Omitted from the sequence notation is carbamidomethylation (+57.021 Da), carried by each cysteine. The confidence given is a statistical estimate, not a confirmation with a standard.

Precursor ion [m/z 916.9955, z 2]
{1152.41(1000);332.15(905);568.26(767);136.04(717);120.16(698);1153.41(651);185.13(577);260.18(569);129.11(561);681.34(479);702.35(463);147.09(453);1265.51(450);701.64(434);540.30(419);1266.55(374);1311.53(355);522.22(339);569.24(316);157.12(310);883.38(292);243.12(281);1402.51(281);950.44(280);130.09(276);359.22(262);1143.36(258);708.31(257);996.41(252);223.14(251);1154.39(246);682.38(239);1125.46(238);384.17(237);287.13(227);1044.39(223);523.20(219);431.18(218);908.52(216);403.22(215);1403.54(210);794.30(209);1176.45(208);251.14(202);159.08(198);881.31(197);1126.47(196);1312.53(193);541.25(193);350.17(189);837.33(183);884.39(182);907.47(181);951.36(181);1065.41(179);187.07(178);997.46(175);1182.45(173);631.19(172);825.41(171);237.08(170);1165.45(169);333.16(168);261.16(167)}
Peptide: AIFVHISDIEGEYVLK (prob. 0.99)
Modified residues: none; Formula: C86H133N19O25; Mass error: +2.4 ppm; From protein: CSD domain-containing protein (A0A913Y8L5); Position in protein: 96-111; Residues the ladder does not order: none
Ions assigned:
  120.16 imm(F)
  129.11 y1-H2O
  136.04 imm(Y)
  147.09 y1
  157.12 a2
  185.13 b2
  243.12 y2-NH3
  260.18 y2
  332.15 b3
  359.22 y3
  403.22 a4
  431.18 b4
  522.22 y4
  540.30 a5
  568.26 b5
  569.24 b5 M+1
  681.34 b6
  682.38 b6 M+1
  702.35 y12++
  708.31 y6
  825.41 y14++
  837.33 y7
  881.31 y15++
  883.38 b8
  884.39 b8 M+1
  950.44 y8
  951.36 y8 M+1
  996.41 b9
  997.46 b9 M+1
  1065.41 y9
  1125.46 b10
  1126.47 b10 M+1
  1152.41 y10
  1153.41 y10 M+1
  1182.45 b11
  1265.51 y11
  1266.55 y11 M+1
  1311.53 b12
  1312.53 b12 M+1
  1402.51 y12
  1403.54 y12 M+1

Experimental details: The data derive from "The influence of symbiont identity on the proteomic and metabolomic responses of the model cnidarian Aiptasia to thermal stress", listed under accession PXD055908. Sample source (organism): Exaiptasia diaphana. The sample: material: host tissue fraction (symbionts removed). Enzyme used for proteolysis: trypsin. Spectra were recorded on Orbitrap Fusion Lumos using HCD fragmentation. The fragment scans are low resolution (about ±0.5 m/z).